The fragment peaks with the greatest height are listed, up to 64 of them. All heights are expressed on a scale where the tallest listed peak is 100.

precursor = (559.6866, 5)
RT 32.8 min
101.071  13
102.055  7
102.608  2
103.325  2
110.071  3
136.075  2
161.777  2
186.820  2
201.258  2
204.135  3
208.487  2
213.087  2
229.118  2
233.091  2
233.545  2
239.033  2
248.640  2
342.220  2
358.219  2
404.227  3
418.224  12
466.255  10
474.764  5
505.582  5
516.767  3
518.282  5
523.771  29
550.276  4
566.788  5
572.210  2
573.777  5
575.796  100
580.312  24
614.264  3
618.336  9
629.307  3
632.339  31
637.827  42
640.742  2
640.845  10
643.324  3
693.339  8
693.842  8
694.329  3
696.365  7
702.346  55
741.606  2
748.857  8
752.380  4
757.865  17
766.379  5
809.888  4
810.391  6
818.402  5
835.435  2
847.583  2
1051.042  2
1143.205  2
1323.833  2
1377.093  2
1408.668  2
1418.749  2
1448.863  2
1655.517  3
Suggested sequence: IRELEGHISDLQEDLDSERAARNK [0.90]
Modified residues: none | Precursor mass error: -1.4 ppm | Intensity explained: 79% | Bonds covered: 11 of 23 | From protein: Myosin-11 (MYH11, P35749) | Position in protein: 1113-1136 | Protein's organism: Homo sapiens | Stretches of unproven order: I1-H7, S17-E18, R19-K24
Assigned peaks:
  101.071 imm Q
  102.055 imm E
  110.071 imm H
  229.118 int DL
  358.219 y6++
  418.224 b7++
  466.255 y8++
  474.764 b8++
  518.282 b9++
  523.771 y9++
  566.788 b10-H2O++
  575.796 b10++
  580.312 y10++
  629.307 y11-NH3++
  632.339 b11++
  637.827 y11++
  693.339 y12-H2O++
  693.842 y12-NH3++
  696.365 b12++
  702.346 y12++
  752.380 b13-NH3++
  757.865 y13-NH3++
  766.379 y13++
  809.888 b14-NH3++
  810.391 b14-NH3++ 13C
  818.402 b14++
  835.435 b7

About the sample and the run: Species of origin: Homo sapiens. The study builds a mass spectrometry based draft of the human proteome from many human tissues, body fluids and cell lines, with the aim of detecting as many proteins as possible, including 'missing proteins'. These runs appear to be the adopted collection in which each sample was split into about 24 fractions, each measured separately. Proteolysis: trypsin. The fragments were produced by HCD.